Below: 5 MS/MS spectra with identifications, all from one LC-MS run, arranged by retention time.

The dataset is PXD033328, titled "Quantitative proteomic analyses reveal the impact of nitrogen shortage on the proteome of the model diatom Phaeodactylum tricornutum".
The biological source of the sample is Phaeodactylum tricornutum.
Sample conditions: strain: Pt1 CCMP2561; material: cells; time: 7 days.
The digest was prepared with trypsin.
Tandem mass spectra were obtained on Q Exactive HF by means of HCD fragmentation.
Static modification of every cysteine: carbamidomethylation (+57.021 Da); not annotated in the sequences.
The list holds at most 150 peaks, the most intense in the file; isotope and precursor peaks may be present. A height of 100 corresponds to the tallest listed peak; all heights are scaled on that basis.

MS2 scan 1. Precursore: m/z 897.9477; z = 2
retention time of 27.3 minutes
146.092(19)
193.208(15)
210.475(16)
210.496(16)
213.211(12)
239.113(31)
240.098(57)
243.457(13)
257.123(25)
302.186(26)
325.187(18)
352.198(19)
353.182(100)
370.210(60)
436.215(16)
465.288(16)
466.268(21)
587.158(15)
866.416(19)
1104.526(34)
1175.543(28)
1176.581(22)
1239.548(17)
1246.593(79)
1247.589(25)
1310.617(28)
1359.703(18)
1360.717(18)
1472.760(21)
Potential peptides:
1. QQLLAASSQSPM[Oxidation]VSSSR selected as M+2, probability 90%
Chemical formula: C72H125N23O28S; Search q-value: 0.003; From protein: Uncharacterized protein (PTTT1_LOCUS38480, A0A8J9T9H6); Organism: Phaeodactylum tricornutum
Matched peaks: 239.113 -> b2-H2O, 240.098 -> b2-NH3, 257.123 -> b2, 352.198 -> b3-H2O, 353.182 -> b3-NH3, 370.210 -> b3, 436.215 -> y4, 465.288 -> b4-H2O, 466.268 -> b4-NH3, 866.416 -> y8, 1104.526 -> y11-CH4SO, 1239.548 -> y12, 1310.617 -> y13

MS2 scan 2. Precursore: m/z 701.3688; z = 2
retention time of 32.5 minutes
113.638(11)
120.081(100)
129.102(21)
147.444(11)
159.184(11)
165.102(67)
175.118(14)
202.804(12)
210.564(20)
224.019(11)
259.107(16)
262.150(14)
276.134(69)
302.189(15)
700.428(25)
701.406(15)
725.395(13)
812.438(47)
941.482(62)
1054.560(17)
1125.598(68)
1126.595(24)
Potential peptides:
1. FQALESAGVHVSR selected as M+1, probability 99%
Chemical formula: C61H97N19O19; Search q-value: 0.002; From protein: Succinate--CoA ligase [ADP-forming] subunit alpha, mitochondrial (SCS-alpha, B7G0K7); Organism: Phaeodactylum tricornutum
Matched peaks: 120.081 -> Imm-F, 175.118 -> y1, 259.107 -> b2-NH3, 262.150 -> y2, 276.134 -> b2, 725.395 -> y7, 812.438 -> y8, 941.482 -> y9, 1054.560 -> y10, 1125.598 -> y11, 1126.595 -> y11 isotope

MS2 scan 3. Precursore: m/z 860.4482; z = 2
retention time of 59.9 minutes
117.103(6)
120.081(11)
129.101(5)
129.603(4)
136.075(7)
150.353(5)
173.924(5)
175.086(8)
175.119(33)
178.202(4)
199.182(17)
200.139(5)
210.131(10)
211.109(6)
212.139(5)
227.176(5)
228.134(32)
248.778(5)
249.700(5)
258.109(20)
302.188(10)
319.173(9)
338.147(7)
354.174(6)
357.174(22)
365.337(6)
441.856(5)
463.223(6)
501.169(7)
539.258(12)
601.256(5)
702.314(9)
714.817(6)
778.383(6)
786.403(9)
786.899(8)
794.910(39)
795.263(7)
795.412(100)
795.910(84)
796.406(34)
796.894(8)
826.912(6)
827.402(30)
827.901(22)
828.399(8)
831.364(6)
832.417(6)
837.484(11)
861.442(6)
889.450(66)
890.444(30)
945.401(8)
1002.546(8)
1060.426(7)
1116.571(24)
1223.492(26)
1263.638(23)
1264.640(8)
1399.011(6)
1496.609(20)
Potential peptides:
1. VQEVFNIGGTGNIAGSR selected as M+1, probability 99%
Chemical formula: C73H119N23O25; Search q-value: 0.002; From protein: Translation initiation factor IF-2, chloroplastic (PTTT1_LOCUS47509, A0A8J9XBY4); Organism: Phaeodactylum tricornutum
Matched peaks: 120.081 -> Imm-F, 175.119 -> y1, 200.139 -> a2, 211.109 -> b2-NH3, 228.134 -> b2, 319.173 -> y3, 357.174 -> b3, 832.417 -> y9, 889.450 -> y10, 1002.546 -> y11, 1116.571 -> y12, 1263.638 -> y13, 1264.640 -> y13 isotope

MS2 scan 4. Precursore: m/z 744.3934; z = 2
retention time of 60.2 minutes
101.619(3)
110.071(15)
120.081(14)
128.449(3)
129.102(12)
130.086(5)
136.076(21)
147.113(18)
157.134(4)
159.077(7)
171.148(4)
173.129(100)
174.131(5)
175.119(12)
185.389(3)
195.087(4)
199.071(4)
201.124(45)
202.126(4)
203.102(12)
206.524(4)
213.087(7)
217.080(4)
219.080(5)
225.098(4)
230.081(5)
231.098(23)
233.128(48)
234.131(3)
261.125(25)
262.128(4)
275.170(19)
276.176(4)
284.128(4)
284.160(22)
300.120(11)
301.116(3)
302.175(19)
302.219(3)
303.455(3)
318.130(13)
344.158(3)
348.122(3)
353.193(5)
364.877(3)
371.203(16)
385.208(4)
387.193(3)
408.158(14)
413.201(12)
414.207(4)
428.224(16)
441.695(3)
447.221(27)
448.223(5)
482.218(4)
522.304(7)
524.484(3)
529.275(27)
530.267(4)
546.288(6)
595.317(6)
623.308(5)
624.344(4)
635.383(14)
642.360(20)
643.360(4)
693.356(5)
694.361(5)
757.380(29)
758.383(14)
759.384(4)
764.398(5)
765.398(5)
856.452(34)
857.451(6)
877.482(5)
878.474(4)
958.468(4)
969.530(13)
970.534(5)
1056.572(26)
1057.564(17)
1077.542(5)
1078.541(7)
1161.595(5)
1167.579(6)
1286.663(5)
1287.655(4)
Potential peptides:
1. SLTESLVDLTGHSK selected as M+1, probability 99%
Chemical formula: C63H107N17O24; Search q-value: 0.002; From protein: Coronin (PTTT1_LOCUS38419, A0A8J9SC02); Organism: Phaeodactylum tricornutum
Matched peaks: 110.071 -> Imm-H, 129.102 -> y1-H2O, 130.086 -> y1-NH3, 147.113 -> y1, 159.077 -> internal-TG, 173.129 -> a2, 174.131 -> a2 isotope, 195.087 -> internal-GH, 199.071 -> internal-ES-H2O, 201.124 -> b2, 202.126 -> b2 isotope, 203.102 -> internal-TE-CO, 213.087 -> internal-TE-H2O, 217.080 -> internal-ES, 225.098 -> internal-HS, 231.098 -> internal-TE, 284.160 -> b3-H2O, 300.120 -> internal-TES-H2O, 302.175 -> b3, 318.130 -> internal-TES, 353.193 -> y3-H2O, 371.203 -> y3, 413.201 -> b4-H2O, 414.207 -> b4-H2O isotope, 428.224 -> y4, 529.275 -> y5, 624.344 -> y6-H2O, 642.360 -> y6, 643.360 -> y6 isotope, 757.380 -> y7, 758.383 -> y7 isotope, 759.384 -> y7 2nd isotope, 856.452 -> y8, 857.451 -> y8 isotope, 969.530 -> y9, 970.534 -> y9 isotope, 1056.572 -> y10, 1167.579 -> y11-H2O, 1286.663 -> y12

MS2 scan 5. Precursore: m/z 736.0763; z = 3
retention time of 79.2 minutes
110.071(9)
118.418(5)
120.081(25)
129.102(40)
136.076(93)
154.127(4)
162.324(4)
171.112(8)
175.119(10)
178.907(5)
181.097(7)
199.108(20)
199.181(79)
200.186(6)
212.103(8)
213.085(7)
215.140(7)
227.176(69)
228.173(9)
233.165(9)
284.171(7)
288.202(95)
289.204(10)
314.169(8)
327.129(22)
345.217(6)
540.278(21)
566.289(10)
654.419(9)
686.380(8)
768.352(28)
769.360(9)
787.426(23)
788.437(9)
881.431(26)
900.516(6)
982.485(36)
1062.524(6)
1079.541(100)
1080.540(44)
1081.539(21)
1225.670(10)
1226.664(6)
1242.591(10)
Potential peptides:
1. VKIEALPNDPDLLTSLTTHK selected as M+1, probability 90%
Chemical formula: C98H165N25O32; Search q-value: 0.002; From protein: Uncharacterized protein (PTTT1_LOCUS2412, A0A8J9RY79); Organism: Phaeodactylum tricornutum
Matched peaks: 110.071 -> Imm-H, 129.102 -> y1-H2O, 228.173 -> b2, 284.171 -> y2, 654.419 -> b6, 686.380 -> y6, 787.426 -> y7, 900.516 -> y8, 1225.670 -> y11, 1226.664 -> y11 isotope